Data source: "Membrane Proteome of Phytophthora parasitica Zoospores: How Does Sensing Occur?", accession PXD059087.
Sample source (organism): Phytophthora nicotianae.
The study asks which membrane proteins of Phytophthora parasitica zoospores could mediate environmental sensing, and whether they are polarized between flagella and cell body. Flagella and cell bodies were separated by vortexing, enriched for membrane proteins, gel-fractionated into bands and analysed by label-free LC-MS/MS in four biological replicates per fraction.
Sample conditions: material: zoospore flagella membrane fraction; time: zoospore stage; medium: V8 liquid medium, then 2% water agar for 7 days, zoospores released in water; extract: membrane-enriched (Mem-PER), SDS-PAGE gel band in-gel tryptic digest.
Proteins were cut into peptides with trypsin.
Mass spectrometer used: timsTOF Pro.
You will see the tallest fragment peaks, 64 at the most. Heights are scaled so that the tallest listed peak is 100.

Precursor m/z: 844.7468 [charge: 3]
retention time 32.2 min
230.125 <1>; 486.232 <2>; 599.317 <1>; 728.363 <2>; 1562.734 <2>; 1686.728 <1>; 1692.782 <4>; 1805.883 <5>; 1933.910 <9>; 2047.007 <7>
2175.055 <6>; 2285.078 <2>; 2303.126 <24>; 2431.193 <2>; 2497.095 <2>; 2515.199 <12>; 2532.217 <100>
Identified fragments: y14 1562.734 | y17 1933.910 | y18 2047.007 | y19 2175.055 | y20 2303.126 | y21 2431.193 | b4 486.232 | b5 599.317 | b6 728.363 | y20-H2O 2285.078 | p 2532.217
Peptide: TQQQLELEIENMGGHLNAYTSR (90%)
Explained intensity: 87% | Bond coverage: 7 of 21 | Order not fixed by the main ion series: L7-E8, I9-R22